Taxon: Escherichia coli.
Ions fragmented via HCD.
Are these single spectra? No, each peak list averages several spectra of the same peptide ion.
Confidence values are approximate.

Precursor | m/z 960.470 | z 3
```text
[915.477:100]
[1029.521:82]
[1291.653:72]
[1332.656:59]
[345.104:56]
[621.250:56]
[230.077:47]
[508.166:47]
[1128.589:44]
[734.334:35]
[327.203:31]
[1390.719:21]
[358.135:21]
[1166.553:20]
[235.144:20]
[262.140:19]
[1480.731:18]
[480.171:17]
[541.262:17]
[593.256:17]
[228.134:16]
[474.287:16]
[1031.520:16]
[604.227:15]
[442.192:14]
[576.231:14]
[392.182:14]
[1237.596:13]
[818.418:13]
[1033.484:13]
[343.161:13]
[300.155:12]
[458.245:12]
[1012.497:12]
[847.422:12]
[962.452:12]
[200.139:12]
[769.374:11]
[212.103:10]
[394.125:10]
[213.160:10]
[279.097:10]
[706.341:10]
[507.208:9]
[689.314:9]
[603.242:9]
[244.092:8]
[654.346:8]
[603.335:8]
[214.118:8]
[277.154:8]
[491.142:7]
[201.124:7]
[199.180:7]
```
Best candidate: NDDYLILDAVN[Deamidated]NQVYVNPTNEVIDK
Confidence: uncertain, 55%
Could also be: NDDYLILDAVNN[Deamidated]QVYVNPTNEVIDK, uncertain, 40%
Species: Escherichia coli
Assigned peaks under the best match: {"200.139": "int(QV-CO)", "212.103": "int(NP)", "213.160": "int(VI)", "214.118": "int(VN)", "228.134": "int(QV)", "230.077": "b2", "244.092": "int(NE)", "262.140": "y2", "277.154": "int(YL)", "279.097": "int(DY)", "300.155": "int(LDA)", "343.161": "int(NEV)", "345.104": "b3", "358.135": "int(N[Deamidated]NQ)", "392.182": "int(DYL)", "394.125": "int(DDY)", "442.192": "int(PTNE)", "458.245": "y8(2+)", "474.287": "y4", "480.171": "a4", "491.142": "b4-NH3", "507.208": "int(DDYL)", "508.166": "b4", "541.262": "int(PTNEV)", "593.256": "a5", "603.242": "b5-H2O", "603.335": "y5", "604.227": "b5-NH3", "621.250": "b5", "654.346": "int(PTNEVI)", "706.341": "a6", "734.334": "b6", "818.418": "y7", "847.422": "b7", "915.477": "y8", "962.452": "b8", "1012.497": "y9-NH3", "1029.521": "y9", "1033.484": "b9", "1128.589": "y10", "1291.653": "y11", "1390.719": "y12"}